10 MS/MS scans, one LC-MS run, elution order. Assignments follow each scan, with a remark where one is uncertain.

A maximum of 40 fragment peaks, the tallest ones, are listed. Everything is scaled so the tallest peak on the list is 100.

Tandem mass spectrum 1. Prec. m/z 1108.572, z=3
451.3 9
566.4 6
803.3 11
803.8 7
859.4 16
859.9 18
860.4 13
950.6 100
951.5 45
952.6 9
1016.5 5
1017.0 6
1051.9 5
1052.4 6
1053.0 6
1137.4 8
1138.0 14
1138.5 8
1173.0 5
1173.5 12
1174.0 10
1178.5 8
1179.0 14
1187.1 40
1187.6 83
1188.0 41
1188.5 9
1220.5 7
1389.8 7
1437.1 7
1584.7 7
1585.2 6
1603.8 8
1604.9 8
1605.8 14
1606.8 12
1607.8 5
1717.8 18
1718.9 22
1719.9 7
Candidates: {"[TMTpro]-K[TMTpro]C[Carbamidomethyl]EQYASQNPGC[Carbamidomethyl]ANGVPTSVDK[TMTpro] at M+1": 0.85, "something else": 0.15}
Matched intensity: 62%
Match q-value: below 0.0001
Protein's organism: Streptomyces formicae
Assigned peaks: 451.3 [y1] | 566.4 [y2] | 803.3 [y13++] | 859.4 [b9++] | 950.6 [y6] | 951.5 [y6 isotope] | 1017.0 [b12++] | 1052.4 [b13++] | 1138.0 [b15++] | 1178.5 [b16-NH3++ or b16-H2O++] | 1187.6 [b16++] | 1220.5 [y9] | 1437.1 [b21++] | 1603.8 [b8] | 1604.9 [b8 isotope] | 1605.8 [y13] | 1606.8 [y13 isotope] | 1717.8 [b9] | 1718.9 [b9 isotope]

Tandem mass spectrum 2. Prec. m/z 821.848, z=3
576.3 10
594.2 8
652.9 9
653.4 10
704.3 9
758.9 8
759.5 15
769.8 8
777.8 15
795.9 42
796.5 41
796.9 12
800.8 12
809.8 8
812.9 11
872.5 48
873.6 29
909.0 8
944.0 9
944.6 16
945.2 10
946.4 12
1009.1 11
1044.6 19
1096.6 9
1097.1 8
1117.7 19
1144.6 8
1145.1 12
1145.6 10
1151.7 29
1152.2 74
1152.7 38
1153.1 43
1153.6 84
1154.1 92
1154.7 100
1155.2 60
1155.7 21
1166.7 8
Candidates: {"[TMTpro]-AAEAGIEVLK[TMTpro]PAK[TMTpro]PR at M+1": 0.99}
Matched intensity: 24%
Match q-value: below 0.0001
Protein's organism: Streptomyces formicae
Assigned peaks: 576.3 [b3] | 652.9 [y6++] | 704.3 [b5 or y3] | 758.9 [y8++] | 795.9 [b10++] | 872.5 [y5] | 873.6 [y5 isotope] | 909.0 [y11++] | 944.6 [y12++] | 946.4 [b7] | 1009.1 [y13++] | 1044.6 [y14++] | 1096.6 [b13++] | 1145.1 [b14++]

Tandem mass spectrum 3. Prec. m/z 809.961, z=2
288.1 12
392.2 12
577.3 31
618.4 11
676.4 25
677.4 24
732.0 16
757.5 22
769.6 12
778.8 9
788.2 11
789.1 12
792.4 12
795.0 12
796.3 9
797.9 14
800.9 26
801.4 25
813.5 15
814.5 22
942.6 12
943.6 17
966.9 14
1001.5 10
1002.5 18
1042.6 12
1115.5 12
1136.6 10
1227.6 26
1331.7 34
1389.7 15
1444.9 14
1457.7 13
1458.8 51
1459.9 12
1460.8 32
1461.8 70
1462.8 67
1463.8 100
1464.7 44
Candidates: {"[TMTpro]-SGQVEPVLSELR at M+1": 0.80, "[TMTpro]-SGQ[Deamidated]VEPVLSELR": 0.05, "something else": 0.15}
Protein's organism: Streptomyces formicae
Assigned peaks, assuming the first: 288.1 [y2] | 392.2 [b1] | 577.3 [b3] | 676.4 [b4] | 788.2 [b5-NH3] | 813.5 [y7] | 942.6 [y8] | 1001.5 [b7]

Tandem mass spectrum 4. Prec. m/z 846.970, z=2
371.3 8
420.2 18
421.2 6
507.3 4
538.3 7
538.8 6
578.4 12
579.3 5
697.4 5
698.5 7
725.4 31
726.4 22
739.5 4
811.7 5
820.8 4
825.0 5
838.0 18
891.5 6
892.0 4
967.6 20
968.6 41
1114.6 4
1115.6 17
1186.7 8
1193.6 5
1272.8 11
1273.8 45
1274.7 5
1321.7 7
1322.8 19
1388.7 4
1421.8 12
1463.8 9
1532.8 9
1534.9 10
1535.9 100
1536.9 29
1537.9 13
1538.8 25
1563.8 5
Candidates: {"[TMTpro]-DSAFPVTAVEVPR at M+1": 0.70, "something else": 0.30}
Assigned peaks: 371.3 [y3] | 420.2 [b1] | 421.2 [b1 isotope] | 507.3 [b2] | 578.4 [b3] | 579.3 [b3 isotope] | 697.4 [a4] | 725.4 [b4] | 967.6 [y9] | 1114.6 [y10] | 1272.8 [y12] | 1321.7 [b10]

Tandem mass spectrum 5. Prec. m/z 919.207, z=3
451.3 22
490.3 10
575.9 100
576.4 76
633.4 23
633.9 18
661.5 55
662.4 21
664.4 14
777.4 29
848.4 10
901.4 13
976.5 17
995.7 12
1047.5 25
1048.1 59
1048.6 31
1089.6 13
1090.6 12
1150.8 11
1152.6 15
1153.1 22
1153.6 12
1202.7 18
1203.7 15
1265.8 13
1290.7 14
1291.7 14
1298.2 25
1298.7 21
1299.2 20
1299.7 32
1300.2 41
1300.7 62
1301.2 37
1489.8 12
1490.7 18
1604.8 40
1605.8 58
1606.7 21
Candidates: {"[TMTpro]-TEEIAQLISAEN[Deamidated]GK[TMTpro]PIK[TMTpro] at M+1": 0.90}
Matched intensity: 46%
Protein's organism: Streptomyces formicae
Assigned peaks: 451.3 [y1] | 575.9 [y5++] | 633.4 [y6++] | 661.5 [y3] | 662.4 [y3 isotope] | 664.4 [b3] | 777.4 [b4] | 848.4 [b5] | 976.5 [b6] | 1048.1 [b14++] | 1089.6 [b7] | 1150.8 [y5] | 1153.1 [b16++] | 1202.7 [b8] | 1203.7 [b8 isotope] | 1265.8 [y6] | 1489.8 [b11] | 1604.8 [b12]

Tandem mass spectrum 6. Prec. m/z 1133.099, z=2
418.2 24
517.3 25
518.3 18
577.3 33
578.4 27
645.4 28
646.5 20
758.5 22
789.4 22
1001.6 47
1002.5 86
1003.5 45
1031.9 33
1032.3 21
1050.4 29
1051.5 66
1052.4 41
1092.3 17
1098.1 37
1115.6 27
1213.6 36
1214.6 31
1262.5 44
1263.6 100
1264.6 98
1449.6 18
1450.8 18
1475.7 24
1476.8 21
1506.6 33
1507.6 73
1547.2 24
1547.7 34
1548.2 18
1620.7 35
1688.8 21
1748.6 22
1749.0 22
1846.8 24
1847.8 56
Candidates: {"[TMTpro]-IVQLGGEPDFN[Deamidated]PDTLTSR at M+1": 0.90}
Matched intensity: 50%
Protein's organism: Streptomyces formicae
Assigned peaks: 418.2 [b1] | 517.3 [b2] | 577.3 [y5] | 645.4 [b3] | 758.5 [b4] | 789.4 [y7] | 1001.6 [b7] | 1051.5 [y9] | 1052.4 [y9 isotope] | 1213.6 [b9] | 1214.6 [b9 isotope] | 1263.6 [y11] | 1264.6 [y11 isotope] | 1449.6 [y13] | 1450.8 [y13 isotope] | 1475.7 [b11] | 1476.8 [b11 isotope] | 1506.6 [y14] | 1846.8 [y17]

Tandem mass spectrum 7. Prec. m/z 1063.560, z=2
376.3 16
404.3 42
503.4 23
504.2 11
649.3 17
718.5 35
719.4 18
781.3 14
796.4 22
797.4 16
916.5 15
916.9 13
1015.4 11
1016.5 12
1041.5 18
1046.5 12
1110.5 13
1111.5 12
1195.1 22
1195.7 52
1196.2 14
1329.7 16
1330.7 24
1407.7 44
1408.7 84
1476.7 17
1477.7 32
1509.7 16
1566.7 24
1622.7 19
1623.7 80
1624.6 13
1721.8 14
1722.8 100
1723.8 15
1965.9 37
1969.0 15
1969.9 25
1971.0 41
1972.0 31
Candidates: {"[TMTpro]-VVGGTPAEQGEFPFMVR at M+1": 0.85, "something else": 0.15}
Matched intensity: 29%
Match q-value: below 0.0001
Protein's organism: Streptomyces formicae
Assigned peaks: 376.3 [a1] | 404.3 [b1] | 503.4 [b2] | 649.3 [y5] | 718.5 [b5] | 719.4 [b5 isotope] | 796.4 [y6] | 1015.4 [b8] | 1110.5 [y9] | 1329.7 [b11] | 1407.7 [y12] | 1476.7 [b12] | 1622.7 [y15] | 1721.8 [y16]

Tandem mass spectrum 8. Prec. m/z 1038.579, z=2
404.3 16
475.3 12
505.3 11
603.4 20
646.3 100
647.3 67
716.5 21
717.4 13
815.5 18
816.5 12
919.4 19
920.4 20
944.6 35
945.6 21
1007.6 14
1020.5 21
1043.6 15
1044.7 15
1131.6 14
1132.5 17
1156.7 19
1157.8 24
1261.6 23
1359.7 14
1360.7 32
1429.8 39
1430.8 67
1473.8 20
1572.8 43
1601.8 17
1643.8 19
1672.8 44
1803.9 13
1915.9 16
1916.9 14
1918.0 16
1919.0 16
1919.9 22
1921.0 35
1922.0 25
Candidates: {"[TMTpro]-VAQIVEVLGTDGGPPYR at M+1": 0.99}
Matched intensity: 39%
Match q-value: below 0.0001
Protein's organism: Streptomyces formicae
Assigned peaks: 404.3 [b1] | 475.3 [b2] | 603.4 [b3] | 646.3 [y6] | 716.5 [b4] | 717.4 [b4 isotope] | 815.5 [b5] | 816.5 [b5 isotope] | 919.4 [y9] | 944.6 [b6] | 945.6 [b6 isotope] | 1043.6 [b7] | 1131.6 [y11] | 1156.7 [b8] | 1359.7 [y13] | 1429.8 [b11]

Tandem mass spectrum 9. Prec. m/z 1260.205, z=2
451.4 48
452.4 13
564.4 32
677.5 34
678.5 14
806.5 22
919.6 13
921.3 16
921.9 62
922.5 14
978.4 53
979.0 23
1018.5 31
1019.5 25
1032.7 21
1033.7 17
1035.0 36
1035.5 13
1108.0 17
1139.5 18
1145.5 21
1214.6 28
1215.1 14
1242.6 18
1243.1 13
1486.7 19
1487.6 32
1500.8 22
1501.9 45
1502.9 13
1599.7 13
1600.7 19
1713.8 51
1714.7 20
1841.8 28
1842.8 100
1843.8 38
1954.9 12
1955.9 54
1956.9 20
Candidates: {"[TMTpro]-SC[Carbamidomethyl]FYRPQNELLELLK[TMTpro] at M+1": 0.95}
Matched intensity: 41%
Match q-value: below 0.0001
Protein's organism: Streptomyces formicae
Assigned peaks: 451.4 [y1] | 452.4 [y1 isotope] | 564.4 [y2] | 677.5 [y3] | 678.5 [y3 isotope] | 806.5 [y4] | 919.6 [y5] | 978.4 [b13++] | 1018.5 [b5] | 1019.5 [b5 isotope] | 1032.7 [y6] | 1033.7 [y6 isotope] | 1035.0 [b14++] | 1486.7 [b9] | 1500.8 [y10] | 1599.7 [b10] | 1841.8 [b12] | 1954.9 [b13]

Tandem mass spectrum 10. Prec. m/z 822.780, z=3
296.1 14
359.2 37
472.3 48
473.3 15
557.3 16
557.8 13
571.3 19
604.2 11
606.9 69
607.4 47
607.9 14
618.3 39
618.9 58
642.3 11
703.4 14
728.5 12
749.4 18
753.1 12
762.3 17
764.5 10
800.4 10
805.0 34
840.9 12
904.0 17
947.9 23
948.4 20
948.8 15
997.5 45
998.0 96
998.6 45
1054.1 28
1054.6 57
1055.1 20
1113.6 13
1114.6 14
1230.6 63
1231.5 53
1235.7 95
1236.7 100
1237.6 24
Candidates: {"[TMTpro]-LADVDPESVPYFSVAVLPSR at M+1": 0.90}
Matched intensity: 44%
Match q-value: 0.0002
Protein's organism: Streptomyces formicae
Assigned peaks: 359.2 [y3] | 472.3 [y4] | 473.3 [y4 isotope] | 571.3 [y5] | 604.2 [b3] | 618.3 [y11++] | 642.3 [y6] | 703.4 [b4] | 800.4 [b5-H2O] | 904.0 [b14-H2O++ or b14-NH3++] | 947.9 [b15++] | 997.5 [b16++] | 1054.1 [b17++] | 1113.6 [b8-H2O] | 1114.6 [b8-NH3] | 1230.6 [b9] | 1231.5 [b9 isotope] | 1235.7 [y11]

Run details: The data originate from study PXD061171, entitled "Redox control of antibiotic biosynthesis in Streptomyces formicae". The material is from Streptomyces formicae. Sample conditions: material: whole-cell biomass; medium: SFM agar; time: 5 days growth. The digestion used trypsin. The instrument was Orbitrap Eclipse, and the fragmentation method was CID. Low-resolution MS/MS; allow 0.5 m/z on fragment masses.